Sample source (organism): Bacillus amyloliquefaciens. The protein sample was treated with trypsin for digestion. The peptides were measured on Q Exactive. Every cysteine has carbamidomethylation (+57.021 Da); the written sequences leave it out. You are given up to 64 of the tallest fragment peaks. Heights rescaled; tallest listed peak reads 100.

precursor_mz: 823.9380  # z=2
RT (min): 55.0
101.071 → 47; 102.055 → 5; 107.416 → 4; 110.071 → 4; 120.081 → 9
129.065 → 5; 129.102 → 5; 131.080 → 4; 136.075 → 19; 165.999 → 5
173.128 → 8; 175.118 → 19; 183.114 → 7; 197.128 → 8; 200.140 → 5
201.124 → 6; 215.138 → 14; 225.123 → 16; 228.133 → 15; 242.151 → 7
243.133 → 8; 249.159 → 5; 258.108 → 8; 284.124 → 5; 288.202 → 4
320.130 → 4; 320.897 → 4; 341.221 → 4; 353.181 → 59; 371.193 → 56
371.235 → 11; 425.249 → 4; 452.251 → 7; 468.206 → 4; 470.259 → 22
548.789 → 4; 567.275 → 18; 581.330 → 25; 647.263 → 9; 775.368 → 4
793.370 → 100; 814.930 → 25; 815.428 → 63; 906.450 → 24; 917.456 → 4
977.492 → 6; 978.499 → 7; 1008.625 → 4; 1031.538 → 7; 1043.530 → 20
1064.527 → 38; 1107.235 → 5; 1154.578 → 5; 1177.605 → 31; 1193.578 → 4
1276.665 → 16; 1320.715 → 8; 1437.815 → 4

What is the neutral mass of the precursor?
Result 1645.861 Da; calc: (m/z − 1.00728) × 2.

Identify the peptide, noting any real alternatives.
1. ELQVISALPEGFTDK (almost certain, 99%)

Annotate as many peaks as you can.
m/z 101.071: imm Q
m/z 102.055: a1
m/z 120.081: imm F
m/z 129.102: y1-H2O
m/z 173.128: internal-IS-CO
m/z 183.114: internal-IS-H2O
m/z 200.140: internal-QV-CO
m/z 201.124: internal-IS
m/z 215.138: a2
m/z 225.123: b2-H2O
m/z 228.133: internal-QV
m/z 242.151: internal-LQ
m/z 243.133: b2
m/z 284.124: internal-PEG
m/z 353.181: b3-H2O
m/z 371.193: b3
m/z 452.251: b4-H2O
m/z 470.259: b4
m/z 567.275: y5
m/z 647.263: internal-PEGFTD
m/z 793.370: y7
m/z 814.930: p-H2O^2
m/z 906.450: y8
m/z 977.492: y9
m/z 978.499: y9 M+1
m/z 1064.527: y10
m/z 1177.605: y11
m/z 1276.665: y12

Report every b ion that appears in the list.
b2, b3 and b4.

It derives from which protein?
6-phosphogluconolactonase (BKP66_02925, A0AAP7N982), residues 230 to 244; it is shared, with other genes numbering 1.

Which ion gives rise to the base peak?
The signal at m/z 793.370 is annotated y7: the last 7 residues (PEGFTDK), charge 1+.

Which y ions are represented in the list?
y5, y7, y8, y9, y10, y11 and y12.